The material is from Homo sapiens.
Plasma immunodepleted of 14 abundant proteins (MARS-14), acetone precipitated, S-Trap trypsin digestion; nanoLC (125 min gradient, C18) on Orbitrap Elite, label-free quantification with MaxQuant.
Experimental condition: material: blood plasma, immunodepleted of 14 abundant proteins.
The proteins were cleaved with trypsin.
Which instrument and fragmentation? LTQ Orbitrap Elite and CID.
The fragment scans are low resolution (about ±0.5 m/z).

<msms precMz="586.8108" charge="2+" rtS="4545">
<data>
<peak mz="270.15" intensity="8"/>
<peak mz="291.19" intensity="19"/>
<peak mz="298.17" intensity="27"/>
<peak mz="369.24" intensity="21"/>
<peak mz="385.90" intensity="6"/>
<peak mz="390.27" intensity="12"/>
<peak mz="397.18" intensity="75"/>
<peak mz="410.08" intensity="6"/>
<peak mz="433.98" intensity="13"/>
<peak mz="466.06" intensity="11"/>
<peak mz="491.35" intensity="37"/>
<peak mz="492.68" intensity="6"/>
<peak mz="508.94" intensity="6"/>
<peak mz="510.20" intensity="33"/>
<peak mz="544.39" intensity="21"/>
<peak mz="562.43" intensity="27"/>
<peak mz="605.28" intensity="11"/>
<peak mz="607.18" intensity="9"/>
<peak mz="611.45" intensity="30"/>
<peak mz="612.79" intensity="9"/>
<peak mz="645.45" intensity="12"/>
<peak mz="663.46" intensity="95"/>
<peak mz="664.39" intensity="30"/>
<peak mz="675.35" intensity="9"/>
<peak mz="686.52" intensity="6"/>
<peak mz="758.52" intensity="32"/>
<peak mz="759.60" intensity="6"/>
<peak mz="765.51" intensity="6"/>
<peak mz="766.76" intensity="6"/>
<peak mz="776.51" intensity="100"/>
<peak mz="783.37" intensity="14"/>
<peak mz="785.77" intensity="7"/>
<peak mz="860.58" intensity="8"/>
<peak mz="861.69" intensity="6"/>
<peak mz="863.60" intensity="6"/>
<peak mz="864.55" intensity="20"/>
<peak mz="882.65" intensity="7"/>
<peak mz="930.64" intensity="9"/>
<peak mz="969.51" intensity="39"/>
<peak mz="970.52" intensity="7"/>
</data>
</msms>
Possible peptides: {"[+27.9949]-GPDVLTATVSGK": "90%"}
Formula: C50H85N13O19 | Calculated mass: 1171.6085 Da | Explained intensity: 79% | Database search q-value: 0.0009 | Species: Homo sapiens | Measured neutral mass: 1171.607 Da | Order not fixed by the main ion series: G1-D3, G11-K12
Annotation: y3 at 291.19; y4 at 390.27; y5 at 491.35; y6 at 562.43; y7 at 663.46; y8 at 776.51; b3 at 298.17; b4 at 397.18; b5 at 510.20; b6 at 611.45; b8 at 783.37; b9 at 882.65; b10 at 969.51; y7-H2O at 645.45; b8-H2O at 765.51; b9-H2O at 864.55; a3 at 270.15; a4 at 369.24; y6-H2O or y11^2+ at 544.39; y7 isotope at 664.39; b10 isotope at 970.52